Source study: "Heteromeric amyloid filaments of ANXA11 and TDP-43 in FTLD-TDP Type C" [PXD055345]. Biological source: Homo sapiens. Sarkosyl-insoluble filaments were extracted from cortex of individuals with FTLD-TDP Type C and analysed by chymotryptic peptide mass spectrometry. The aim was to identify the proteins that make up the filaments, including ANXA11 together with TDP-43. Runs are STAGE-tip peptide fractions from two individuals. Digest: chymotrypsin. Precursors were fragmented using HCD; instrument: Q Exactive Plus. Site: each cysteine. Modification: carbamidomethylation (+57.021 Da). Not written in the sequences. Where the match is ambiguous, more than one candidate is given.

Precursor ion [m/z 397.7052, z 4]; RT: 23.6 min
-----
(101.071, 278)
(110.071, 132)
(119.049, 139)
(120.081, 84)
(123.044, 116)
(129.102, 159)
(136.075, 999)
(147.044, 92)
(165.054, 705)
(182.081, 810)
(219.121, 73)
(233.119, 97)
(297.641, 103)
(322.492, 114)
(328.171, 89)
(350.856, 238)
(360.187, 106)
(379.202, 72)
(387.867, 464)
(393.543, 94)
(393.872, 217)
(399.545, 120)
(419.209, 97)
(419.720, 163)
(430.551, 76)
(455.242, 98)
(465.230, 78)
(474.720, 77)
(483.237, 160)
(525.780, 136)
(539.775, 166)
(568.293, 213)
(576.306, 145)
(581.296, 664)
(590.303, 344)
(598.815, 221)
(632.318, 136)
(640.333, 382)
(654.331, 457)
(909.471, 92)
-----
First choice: RGNHESRQITQVY [0.99]
Modifications: none
Theoretical neutral mass: 1586.7914 Da
Neutral mass: 1586.792 Da
Order not shown by the fragments: R1-N3, S6-R7
Assignments:
- 182.081: y(1)
- 328.171: b(3)
- 465.230: b(4)
- 233.119: b(4)²⁺
- 297.641: b(5)²⁺
- 419.209: b(7)²⁺
- 483.237: b(8)²⁺
- 322.492: b(8)³⁺
- 539.775: b(9)²⁺
- 360.187: b(9)³⁺
- 590.303: b(10)²⁺
- 393.872: b(10)³⁺
- 654.331: b(11)²⁺
- 474.720: b(8)-NH3²⁺
- 581.296: b(10)-H2O²⁺
- 101.071: Q immonium
- 110.071: H immonium
- 136.075: Y immonium